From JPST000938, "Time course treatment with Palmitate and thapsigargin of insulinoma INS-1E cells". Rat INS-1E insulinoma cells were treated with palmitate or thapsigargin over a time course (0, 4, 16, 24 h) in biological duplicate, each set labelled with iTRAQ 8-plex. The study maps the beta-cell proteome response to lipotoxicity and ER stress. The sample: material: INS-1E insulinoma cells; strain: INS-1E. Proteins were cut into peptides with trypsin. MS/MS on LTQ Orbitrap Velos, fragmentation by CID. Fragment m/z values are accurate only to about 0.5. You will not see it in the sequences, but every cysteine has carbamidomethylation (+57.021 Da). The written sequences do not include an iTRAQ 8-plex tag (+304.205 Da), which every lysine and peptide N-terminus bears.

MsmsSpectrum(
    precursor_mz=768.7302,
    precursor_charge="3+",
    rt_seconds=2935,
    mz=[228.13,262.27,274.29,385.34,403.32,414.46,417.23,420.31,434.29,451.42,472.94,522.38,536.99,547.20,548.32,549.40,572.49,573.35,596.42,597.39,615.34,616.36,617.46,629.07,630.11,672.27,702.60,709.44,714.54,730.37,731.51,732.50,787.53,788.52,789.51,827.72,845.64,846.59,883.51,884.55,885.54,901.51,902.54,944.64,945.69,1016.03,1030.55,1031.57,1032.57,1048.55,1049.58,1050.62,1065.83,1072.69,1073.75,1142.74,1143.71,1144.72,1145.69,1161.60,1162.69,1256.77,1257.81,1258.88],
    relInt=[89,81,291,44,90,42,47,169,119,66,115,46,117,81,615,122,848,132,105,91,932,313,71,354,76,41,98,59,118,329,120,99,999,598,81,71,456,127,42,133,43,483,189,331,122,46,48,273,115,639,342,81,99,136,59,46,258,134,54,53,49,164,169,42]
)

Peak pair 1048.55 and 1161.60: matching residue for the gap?
A residue mass of 113.08, that of leucine or isoleucine (L/I), matches the observed gap of 113.05.

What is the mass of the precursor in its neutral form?
Multiplying (m/z − 1.00728) by 3 gives a neutral mass of 2303.169 Da.

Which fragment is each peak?
274.29 y2 | 403.32 y3 | 615.34 y5 | 730.37 y6 | 787.53 y7 | 901.51 y8 | 451.42 y8^2+ | 1048.55 y9 | 1161.60 y10 | 420.31 b1 | 548.32 b2 | 944.64 b6 | 472.94 b6^2+ | 1072.69 b7 | 536.99 b7^2+ | 1143.71 b8 | 1256.77 b9 | 629.07 b9^2+ | 702.60 b10^2+ | 845.64 b13^2+ | 1016.03 b16^2+ | 1065.83 b17^2+ | 385.34 y3-H2O | 883.51 y8-H2O | 884.55 y8-NH3 | 1030.55 y9-H2O | 714.54 b4-H2O | 572.49 b8^2+ or y10-H2O^2+ | 549.40 b2 isotope | 616.36 y5 isotope | 731.51 y6 isotope | 788.52 y7 isotope | 885.54 y8-NH3 isotope | 902.54 y8 isotope | 945.69 b6 isotope | 1049.58 y9 isotope | 1073.75 b7 isotope | 1144.72 b8 isotope | 1162.69 y10 isotope

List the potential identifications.
DQPSLVQAIFNGDPDEVR
Reliability: 99%

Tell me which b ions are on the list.
b1, b2, b6, b7, b8, b9, b10, b13, b16 and b17.

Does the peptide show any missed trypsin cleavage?
No missed sites.

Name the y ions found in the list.
y2, y3, y5, y6, y7, y8, y9 and y10.